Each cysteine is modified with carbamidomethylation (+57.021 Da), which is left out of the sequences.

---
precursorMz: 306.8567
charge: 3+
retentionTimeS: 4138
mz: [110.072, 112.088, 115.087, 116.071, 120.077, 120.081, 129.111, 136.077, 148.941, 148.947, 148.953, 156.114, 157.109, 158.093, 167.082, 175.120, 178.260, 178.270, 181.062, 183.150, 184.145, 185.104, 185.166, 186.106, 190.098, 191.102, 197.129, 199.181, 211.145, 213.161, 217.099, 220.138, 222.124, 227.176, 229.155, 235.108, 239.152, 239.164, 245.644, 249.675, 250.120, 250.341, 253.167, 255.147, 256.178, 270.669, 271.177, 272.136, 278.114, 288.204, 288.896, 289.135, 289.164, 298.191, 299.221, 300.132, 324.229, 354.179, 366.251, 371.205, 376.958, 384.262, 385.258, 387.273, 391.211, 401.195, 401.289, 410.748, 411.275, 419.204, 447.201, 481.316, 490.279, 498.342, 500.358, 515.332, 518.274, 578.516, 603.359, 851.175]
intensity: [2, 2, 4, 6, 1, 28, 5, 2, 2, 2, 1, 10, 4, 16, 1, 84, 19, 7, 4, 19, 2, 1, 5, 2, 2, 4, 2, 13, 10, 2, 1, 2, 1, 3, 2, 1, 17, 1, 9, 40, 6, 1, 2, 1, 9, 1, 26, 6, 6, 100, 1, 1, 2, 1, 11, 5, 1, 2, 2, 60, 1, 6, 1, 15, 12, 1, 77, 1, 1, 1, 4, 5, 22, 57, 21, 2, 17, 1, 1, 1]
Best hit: VRDFLLR
Reliability: 95%
PTMs: none | Theoretical neutral mass: 917.5447 Da | Bond coverage: 5 of 6 | Protein's organism: Rhizobium etli
Fragment matches: 112.088 = Imm-R-17, 120.081 = Imm-F, 157.109 = y1-18, 158.093 = y1-17, 175.120 = y1, 186.106 = b3^2+, 199.181 = internal LL-28, 227.176 = internal LL, 239.152 = b2-17, 256.178 = b2, 271.177 = y2-17, 272.136 = internal RD, 288.204 = y2, 354.179 = b3-17, 371.205 = b3, 384.262 = y3-17, 401.289 = y3, 419.204 = internal RDF, 490.279 = a4, 518.274 = b4

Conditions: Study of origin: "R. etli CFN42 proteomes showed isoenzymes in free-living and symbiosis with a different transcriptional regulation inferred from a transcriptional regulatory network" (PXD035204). The sample analysed here came from Rhizobium etli CFN 42. Cells lysed in urea/CHAPS, reduced, alkylated with IAA, ethanol-precipitated, lysines chemically acetylated, trypsin-digested, SDC removed; nano-LC-MS/MS on Orbitrap, MaxQuant label-free identification. Sample conditions: strain: CFN42; material: bacteroids from root nodules; setting: symbiosis with Phaseolus vulgaris; time: 18 days post-inoculation. Digested with trypsin. Acquisition details: instrument LTQ, fragmentation HCD.